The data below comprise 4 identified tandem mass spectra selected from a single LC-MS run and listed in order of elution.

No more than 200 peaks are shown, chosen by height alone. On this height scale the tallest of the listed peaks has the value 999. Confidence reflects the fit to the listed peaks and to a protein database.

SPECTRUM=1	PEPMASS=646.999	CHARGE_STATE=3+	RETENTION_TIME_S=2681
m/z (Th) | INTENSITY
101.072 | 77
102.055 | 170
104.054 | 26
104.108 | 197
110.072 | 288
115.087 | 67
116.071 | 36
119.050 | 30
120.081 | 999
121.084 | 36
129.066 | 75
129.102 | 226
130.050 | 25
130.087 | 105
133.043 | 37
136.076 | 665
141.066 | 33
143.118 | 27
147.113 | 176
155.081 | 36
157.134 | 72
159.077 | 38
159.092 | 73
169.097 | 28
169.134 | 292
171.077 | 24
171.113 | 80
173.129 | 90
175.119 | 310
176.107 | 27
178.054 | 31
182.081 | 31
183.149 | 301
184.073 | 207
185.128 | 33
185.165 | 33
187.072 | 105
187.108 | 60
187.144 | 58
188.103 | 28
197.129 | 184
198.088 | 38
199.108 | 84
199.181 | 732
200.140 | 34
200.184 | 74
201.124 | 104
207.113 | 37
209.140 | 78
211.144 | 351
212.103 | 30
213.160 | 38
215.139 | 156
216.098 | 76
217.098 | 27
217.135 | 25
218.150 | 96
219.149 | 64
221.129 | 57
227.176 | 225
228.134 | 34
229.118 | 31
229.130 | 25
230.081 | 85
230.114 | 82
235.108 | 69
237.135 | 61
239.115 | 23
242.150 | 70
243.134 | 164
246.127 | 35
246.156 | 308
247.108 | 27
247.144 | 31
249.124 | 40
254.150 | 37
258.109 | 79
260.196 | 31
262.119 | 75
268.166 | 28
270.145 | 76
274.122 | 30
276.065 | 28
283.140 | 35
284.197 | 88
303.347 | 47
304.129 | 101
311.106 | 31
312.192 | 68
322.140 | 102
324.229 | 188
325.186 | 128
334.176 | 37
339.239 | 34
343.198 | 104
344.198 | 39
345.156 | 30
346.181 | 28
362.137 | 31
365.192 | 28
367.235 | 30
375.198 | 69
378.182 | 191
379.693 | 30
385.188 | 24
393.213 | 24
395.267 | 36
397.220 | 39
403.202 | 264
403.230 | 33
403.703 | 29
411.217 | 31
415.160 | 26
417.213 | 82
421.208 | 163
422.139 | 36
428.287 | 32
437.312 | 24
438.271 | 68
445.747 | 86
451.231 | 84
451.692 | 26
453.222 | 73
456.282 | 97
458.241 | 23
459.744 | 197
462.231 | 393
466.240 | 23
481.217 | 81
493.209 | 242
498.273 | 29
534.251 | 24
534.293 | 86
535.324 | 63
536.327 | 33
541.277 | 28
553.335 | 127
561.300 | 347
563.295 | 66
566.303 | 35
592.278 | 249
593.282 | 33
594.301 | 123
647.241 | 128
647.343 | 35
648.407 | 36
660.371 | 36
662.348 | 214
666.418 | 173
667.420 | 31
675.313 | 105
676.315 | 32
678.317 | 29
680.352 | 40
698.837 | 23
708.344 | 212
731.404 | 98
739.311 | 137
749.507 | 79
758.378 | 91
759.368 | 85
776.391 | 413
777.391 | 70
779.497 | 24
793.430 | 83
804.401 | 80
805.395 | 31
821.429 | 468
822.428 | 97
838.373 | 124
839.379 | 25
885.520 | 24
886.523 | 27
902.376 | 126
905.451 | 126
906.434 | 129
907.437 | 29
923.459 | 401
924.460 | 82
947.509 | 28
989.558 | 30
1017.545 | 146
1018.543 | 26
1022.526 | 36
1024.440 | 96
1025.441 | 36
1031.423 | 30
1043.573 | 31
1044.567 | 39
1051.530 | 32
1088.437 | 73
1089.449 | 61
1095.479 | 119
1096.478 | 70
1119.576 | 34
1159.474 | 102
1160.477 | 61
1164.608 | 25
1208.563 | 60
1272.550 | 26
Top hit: LIGATPIIAGEYM[+15.9949]VDC[+57.0215]AK as its M+1 isotope (99%)
Calculated mass: 1936.9638 Da
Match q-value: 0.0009
Peak identities: y1 (147.113), y2 (218.150), y3 (378.182), y4 (493.209), y4(2+) (247.108), y5 (592.278), y6 (739.311), y7 (902.376), y7(2+) (451.692), y8 (1031.423), y9 (1088.437), y10 (1159.474), y11 (1272.550), b2 (227.176), b3 (284.197), b5 (456.282), b6 (553.335), b7 (666.418), b8 (779.497), y1-H2O (129.102), y1-NH3 (130.087), y2-H2O (200.140), y2-NH3 (201.124), y6-CH4SO (675.313), y7-CH4SO (838.373), y9-CH4SO (1024.440), y10-CH4SO (1095.479), y11-CH4SO (1208.563), b5-H2O (438.271), b6-H2O (535.324), a2 (199.181), a5 (428.287), internal GAT-H2O (212.103), internal GAT (230.114), internal IGA (242.150), internal AGE (258.109), internal ATP (270.145), internal TPI (312.192), internal PII (324.229), internal IGAT (343.198), internal M[+15.9949]VD (362.137), internal PIIA (395.267), imm(E) (102.055), imm(M) (104.054), imm(C(cam)) (133.043), imm(Y) (136.076), a2 M+1 (200.184), internal IGAT M+1 (344.198), b6-H2O M+1 (536.327), y5 M+1 (593.282), b7 M+1 (667.420), y6-CH4SO M+1 (676.315), y7-CH4SO M+1 (839.379), y9-CH4SO M+1 (1025.441), y9 M+1 (1089.449), y10-CH4SO M+1 (1096.478), y10 M+1 (1160.477)

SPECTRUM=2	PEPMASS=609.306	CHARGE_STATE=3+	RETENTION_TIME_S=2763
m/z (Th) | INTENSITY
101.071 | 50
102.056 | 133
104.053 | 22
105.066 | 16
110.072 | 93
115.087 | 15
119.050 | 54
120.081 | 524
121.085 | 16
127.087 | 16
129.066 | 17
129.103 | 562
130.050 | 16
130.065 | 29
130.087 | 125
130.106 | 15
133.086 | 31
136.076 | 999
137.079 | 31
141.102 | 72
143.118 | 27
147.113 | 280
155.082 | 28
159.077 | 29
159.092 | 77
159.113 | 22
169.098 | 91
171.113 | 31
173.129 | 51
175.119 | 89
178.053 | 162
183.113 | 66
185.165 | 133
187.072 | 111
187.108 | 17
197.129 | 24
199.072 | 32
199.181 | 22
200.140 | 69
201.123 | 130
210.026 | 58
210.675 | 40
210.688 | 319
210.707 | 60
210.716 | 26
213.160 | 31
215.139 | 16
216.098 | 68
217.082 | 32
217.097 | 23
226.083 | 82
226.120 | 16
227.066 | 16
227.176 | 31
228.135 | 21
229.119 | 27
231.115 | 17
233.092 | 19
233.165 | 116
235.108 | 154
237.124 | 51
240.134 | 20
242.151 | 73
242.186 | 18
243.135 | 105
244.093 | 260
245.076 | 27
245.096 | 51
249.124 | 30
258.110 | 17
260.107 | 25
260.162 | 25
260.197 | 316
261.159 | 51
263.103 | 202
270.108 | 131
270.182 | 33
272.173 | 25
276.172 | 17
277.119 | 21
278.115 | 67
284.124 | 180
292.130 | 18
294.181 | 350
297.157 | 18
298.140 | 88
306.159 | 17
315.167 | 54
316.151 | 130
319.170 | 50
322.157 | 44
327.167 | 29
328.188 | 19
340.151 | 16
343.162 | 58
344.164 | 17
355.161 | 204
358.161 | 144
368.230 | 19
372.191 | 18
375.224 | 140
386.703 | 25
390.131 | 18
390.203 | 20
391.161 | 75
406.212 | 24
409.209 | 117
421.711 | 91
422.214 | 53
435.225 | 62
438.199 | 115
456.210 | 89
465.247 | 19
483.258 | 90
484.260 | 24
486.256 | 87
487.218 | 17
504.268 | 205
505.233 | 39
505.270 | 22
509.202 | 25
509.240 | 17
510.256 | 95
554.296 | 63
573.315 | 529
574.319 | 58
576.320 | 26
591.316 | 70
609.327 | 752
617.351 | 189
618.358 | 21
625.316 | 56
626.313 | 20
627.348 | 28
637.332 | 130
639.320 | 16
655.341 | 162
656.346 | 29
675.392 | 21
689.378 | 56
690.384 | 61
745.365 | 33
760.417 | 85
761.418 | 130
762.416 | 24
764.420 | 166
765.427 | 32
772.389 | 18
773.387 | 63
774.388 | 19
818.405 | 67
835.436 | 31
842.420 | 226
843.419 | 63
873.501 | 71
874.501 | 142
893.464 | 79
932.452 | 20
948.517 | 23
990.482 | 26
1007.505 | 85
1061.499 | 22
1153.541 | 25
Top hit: KAPADATYNEFIEDLK as its M+1 isotope (99%)
Calculated mass: 1823.8941 Da
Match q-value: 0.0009
Peak identities: y1 (147.113), y2 (260.197), y3 (375.224), y4 (504.268), y5 (617.351), y6 (764.420), y7 (893.464), y8 (1007.505), b2 (200.140), b4 (368.230), b5 (483.258), b6 (554.296), b7 (655.341), b8 (818.405), b9 (932.452), b10 (1061.499), y1-H2O (129.103), y1-NH3 (130.087), y2-H2O (242.186), y4-H2O (486.256), y8-NH3 (990.482), y9-NH3 (1153.541), b2-NH3 (183.113), b5-H2O (465.247), b7-H2O (637.332), b7-H2O(2+) (319.170), a7 (627.348), internal APA (240.134), internal ADA (258.110), internal PAD (284.124), internal IED-H2O (340.151), internal APAD (355.161), internal IED (358.161), internal EFI-H2O (372.191), internal EFI (390.203), internal NEF (391.161), internal PADAT (456.210), internal FIED (505.233), imm(E) (102.056), imm(F) (120.081), imm(Y) (136.076), imm(F) M+1 (121.085), imm(Y) M+1 (137.079), b5 M+1 (484.260), y4 M+1 (505.270), y5 M+1 (618.358), b7 M+1 (656.346), y6 M+1 (765.427)

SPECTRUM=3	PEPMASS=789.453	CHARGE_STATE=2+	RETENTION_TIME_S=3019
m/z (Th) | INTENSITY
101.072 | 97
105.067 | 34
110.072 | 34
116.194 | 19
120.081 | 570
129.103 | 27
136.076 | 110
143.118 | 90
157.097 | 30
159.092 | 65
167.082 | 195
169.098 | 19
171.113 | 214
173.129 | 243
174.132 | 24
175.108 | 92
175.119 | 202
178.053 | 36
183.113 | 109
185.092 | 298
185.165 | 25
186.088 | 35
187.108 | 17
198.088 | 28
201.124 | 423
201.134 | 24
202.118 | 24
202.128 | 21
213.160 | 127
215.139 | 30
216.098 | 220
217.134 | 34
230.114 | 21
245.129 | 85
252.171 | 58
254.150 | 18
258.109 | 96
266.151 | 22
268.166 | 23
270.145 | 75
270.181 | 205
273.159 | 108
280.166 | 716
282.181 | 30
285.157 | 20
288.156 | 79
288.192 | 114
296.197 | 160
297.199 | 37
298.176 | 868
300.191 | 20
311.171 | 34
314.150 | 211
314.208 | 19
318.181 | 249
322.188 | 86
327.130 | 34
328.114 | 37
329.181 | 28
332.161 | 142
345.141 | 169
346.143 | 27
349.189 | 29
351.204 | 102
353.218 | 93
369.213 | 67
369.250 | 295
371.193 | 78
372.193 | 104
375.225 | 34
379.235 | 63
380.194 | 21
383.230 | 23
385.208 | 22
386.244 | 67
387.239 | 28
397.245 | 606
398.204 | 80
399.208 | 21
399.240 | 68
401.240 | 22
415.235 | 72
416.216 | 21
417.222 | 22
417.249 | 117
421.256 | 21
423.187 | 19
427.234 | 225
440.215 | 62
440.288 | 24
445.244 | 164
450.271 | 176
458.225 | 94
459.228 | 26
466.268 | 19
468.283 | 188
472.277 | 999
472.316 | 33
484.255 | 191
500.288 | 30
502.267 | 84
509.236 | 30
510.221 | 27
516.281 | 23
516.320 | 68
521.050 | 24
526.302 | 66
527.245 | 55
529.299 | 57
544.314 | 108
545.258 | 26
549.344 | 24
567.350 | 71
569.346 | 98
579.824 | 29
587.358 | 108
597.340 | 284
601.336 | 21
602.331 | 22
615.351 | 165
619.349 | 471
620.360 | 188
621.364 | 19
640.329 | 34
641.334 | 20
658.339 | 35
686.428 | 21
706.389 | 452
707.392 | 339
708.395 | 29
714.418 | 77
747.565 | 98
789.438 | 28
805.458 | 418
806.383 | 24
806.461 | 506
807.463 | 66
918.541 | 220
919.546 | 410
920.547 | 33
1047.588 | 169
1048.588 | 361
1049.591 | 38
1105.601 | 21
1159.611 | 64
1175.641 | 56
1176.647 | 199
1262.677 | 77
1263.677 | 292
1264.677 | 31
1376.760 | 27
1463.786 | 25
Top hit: ISLSQEIVSPTVFR as its M+2 isotope (90%)
Calculated mass: 1574.8668 Da
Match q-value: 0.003
Peak identities: y1 (175.119), y2 (322.188), y3 (421.256), y6 (706.389), y7 (805.458), y8 (918.541), y9 (1047.588), y10 (1175.641), y11 (1262.677), b2 (201.124), b3 (314.208), b4 (401.240), b5 (529.299), b6 (658.339), y5-NH3 (602.331), b2-H2O (183.113), b3-H2O (296.197), b4-H2O (383.230), b6-H2O (640.329), a2 (173.129), internal SLS-H2O (270.145), internal PTV-H2O (280.166), internal IVS-H2O (282.181), internal SLS (288.156), internal PTV (298.176), internal IVS (300.191), internal LSQ-H2O (311.171), internal SQE-H2O (327.130), internal LSQ (329.181), internal SQE (345.141), internal QEI (371.193), internal VSPT (385.208), internal IVSP (397.245), internal SLSQ (416.216), internal PTVF (445.244), internal LSQE (458.225), imm(Q) (101.072), imm(F) (120.081), a2 M+1 (174.132), b2 M+1 (202.128), b3-H2O M+1 (297.199), internal SQE M+1 (346.143), internal LSQE M+1 (459.228), b6-H2O M+1 (641.334), y6 M+1 (707.392), y6 M+2 (708.395), y7 M+1 (806.461), y7 M+2 (807.463), y8 M+1 (919.546), y8 M+2 (920.547), y9 M+1 (1048.588), y9 M+2 (1049.591), y10 M+1 (1176.647), y11 M+1 (1263.677), y11 M+2 (1264.677)

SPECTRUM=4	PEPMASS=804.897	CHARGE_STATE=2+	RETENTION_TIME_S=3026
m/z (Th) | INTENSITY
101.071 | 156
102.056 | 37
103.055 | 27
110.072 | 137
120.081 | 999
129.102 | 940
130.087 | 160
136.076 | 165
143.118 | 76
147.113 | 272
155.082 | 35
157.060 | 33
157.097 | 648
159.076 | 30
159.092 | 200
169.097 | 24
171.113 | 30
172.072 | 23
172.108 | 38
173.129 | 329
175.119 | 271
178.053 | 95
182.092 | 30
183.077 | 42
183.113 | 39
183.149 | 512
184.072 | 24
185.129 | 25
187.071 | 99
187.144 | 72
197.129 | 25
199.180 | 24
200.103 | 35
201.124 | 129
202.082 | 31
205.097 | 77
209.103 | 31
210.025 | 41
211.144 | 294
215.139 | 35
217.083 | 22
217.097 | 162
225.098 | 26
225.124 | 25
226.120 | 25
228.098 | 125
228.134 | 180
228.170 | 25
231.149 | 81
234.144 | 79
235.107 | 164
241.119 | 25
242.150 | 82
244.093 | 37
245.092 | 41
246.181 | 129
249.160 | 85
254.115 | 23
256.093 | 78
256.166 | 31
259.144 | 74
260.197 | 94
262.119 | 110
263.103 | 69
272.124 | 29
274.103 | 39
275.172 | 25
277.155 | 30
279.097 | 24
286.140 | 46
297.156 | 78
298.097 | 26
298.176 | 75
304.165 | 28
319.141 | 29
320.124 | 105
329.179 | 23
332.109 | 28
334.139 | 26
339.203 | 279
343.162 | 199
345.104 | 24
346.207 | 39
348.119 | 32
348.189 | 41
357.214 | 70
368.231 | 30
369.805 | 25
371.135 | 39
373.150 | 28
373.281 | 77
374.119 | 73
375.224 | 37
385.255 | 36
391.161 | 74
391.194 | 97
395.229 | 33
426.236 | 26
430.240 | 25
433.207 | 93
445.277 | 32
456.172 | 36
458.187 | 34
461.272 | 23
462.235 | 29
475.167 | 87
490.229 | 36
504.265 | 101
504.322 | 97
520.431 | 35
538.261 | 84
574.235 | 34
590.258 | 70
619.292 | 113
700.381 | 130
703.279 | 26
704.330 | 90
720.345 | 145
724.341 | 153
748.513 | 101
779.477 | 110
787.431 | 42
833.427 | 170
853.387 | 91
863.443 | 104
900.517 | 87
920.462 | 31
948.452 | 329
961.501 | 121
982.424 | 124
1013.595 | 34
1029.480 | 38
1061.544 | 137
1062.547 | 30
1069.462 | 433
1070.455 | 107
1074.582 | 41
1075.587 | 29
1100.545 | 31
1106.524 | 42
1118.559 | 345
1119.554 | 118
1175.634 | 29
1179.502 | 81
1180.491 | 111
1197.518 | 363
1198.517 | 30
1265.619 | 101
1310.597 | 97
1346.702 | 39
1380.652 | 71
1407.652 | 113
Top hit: GVADFGLDLTDEEVK as its M+1 isotope (99%)
Calculated mass: 1606.7726 Da
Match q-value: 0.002
Peak identities: y1 (147.113), y2 (246.181), y3 (375.224), y4 (504.265), y5 (619.292), y6 (720.345), y7 (833.427), y8 (948.452), y9 (1061.544), y10 (1118.559), y11 (1265.619), y12 (1380.652), b2 (157.097), b3 (228.134), b4 (343.162), b5 (490.229), y1-NH3 (130.087), y2-H2O (228.170), y3-H2O (357.214), y10-H2O (1100.545), a2 (129.102), a5 (462.235), internal VAD (286.140), internal DFG (320.124), internal ADF (334.139), internal DEE (374.119), internal ADFG (391.161), internal VADF (433.207), internal TDEE (475.167), imm(E) (102.056), imm(F) (120.081), y9 M+1 (1062.547), y10 M+1 (1119.554)

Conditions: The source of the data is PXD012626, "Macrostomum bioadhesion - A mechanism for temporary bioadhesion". Taxon: Macrostomum lignano. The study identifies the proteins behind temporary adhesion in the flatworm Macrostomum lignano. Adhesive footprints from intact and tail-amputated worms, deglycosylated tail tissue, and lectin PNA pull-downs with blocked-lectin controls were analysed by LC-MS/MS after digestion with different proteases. Sample details: strain: DV1; material: tail tissue; extract: deglycosylated. Proteins were proteolysed with trypsin. MS2 spectra: HCD, acquired on Q Exactive.